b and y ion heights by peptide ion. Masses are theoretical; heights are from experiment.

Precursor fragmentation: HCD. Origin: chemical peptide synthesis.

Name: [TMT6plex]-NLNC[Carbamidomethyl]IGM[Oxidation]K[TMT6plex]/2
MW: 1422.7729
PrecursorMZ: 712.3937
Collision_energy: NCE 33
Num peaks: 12
344.21 100 b1
376.28 89 y1
457.30 74 b2
571.34 55 b3
580.33 52 y3
693.42 18 y4
731.37 62 b4
844.45 55 b5
853.45 16 y5
901.48 29 b6
967.49 33 y6
1080.57 15 y7

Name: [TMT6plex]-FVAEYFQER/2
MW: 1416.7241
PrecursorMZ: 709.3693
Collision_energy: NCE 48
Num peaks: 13
175.12 100 y1
304.16 14 y2
377.24 83 b1
432.22 7 y3
476.31 49 b2
547.34 45 b3
579.29 5 y4
676.39 57 b4
742.35 8 y5
839.45 10 b5
871.39 2 y6
942.43 3 y7
1041.50 2 y8

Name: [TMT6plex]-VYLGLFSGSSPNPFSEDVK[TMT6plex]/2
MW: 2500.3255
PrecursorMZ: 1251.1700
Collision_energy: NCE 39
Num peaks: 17
329.24 100 b1
376.28 69 y1
475.34 99 y2
492.30 81 b2
590.37 27 y3
605.39 52 b3
662.41 80 b4
719.41 17 y4
775.49 62 b5
806.45 19 y5
922.56 31 b6
1009.59 18 b7
1050.57 58 y7
1066.61 13 b8
1153.65 15 b9
1261.66 35 y9
1348.69 13 y10

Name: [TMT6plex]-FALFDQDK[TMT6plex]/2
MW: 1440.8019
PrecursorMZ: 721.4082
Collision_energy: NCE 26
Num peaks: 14
376.28 100 y1
377.24 34 b1
448.28 34 b2
491.30 10 y2
561.36 43 b3
619.36 92 y3
708.43 25 b4
734.39 31 y4
823.46 88 b5
881.46 37 y5
951.51 6 b6
994.54 23 y6
1065.58 32 y7
1066.54 71 b7

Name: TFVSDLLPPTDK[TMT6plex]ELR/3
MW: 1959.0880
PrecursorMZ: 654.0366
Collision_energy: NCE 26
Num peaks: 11
249.12 22 b2
348.19 3 b3
592.85 100 y8²⁺
649.39 28 y9²⁺
663.33 3 b6
705.93 16 y10²⁺
763.44 16 y11²⁺
776.42 3 b7
806.96 66 y12²⁺
856.49 47 y13²⁺
1184.68 3 y8

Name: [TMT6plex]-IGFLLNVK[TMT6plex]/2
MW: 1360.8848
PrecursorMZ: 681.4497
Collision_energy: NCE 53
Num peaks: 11
343.25 48 b1
376.28 42 y1
400.28 100 b2
475.34 15 y2
547.34 89 b3
589.39 10 y3
660.43 36 b4
702.47 6 y4
773.51 6 b5
815.56 3 y5
887.56 6 b6

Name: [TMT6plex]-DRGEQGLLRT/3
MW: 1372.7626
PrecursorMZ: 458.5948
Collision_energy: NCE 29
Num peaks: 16
120.07 33 y1
251.15 67 b2²⁺
276.17 22 y2
279.66 11 b3²⁺
344.18 100 b4²⁺
345.20 33 b1
389.25 56 y3
408.21 33 b5²⁺
436.72 44 b6²⁺
493.27 89 b7²⁺
502.33 11 y4
515.29 22 y9²⁺
549.81 67 b8²⁺
558.32 22 b3
559.36 44 y5
687.41 22 y6

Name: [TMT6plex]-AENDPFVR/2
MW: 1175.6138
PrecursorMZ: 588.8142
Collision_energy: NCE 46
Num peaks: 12
175.12 39 y1
274.19 5 y2
301.21 12 b1
421.26 2 y3
430.25 16 b2
518.31 100 y4
544.29 20 b3
659.32 68 b4
747.38 1 y6
756.37 4 b5
876.42 2 y7
903.44 3 b6

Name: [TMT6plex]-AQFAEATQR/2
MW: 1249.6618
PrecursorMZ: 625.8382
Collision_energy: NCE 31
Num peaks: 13
175.12 63 y1
301.21 46 b1
303.18 4 y2
429.27 38 b2
475.26 84 y4
576.33 20 b3
675.34 22 y6
776.41 100 b5
822.41 41 y7
847.45 58 b6
948.50 39 b7
950.47 46 y8
1076.56 35 b8

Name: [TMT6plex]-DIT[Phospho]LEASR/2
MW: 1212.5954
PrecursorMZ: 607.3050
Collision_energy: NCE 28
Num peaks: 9
175.12 61 y1
262.15 19 y2
333.19 100 y3
345.20 38 b1
458.28 27 b2
462.23 28 y4
869.41 6 y7
881.42 22 b5
952.46 10 b6

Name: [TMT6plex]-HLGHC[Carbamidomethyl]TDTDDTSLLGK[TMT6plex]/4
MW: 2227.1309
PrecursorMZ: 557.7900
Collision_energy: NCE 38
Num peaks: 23
269.17 7 b3²⁺
273.69 2 y3²⁺
337.70 3 b4²⁺
367.23 6 b1
376.28 27 y1
417.72 3 b5²⁺
422.86 2 b9³⁺
433.30 100 y2
461.20 3 b10³⁺
468.24 4 b6²⁺
480.31 5 b2
525.75 19 b7²⁺
537.33 8 b3
546.38 37 y3
576.28 5 b8²⁺
633.79 25 b9²⁺
659.47 3 y4
674.39 11 b4
691.30 29 b10²⁺
741.83 5 b11²⁺
785.34 5 b12²⁺
834.42 3 b5
1050.50 2 b7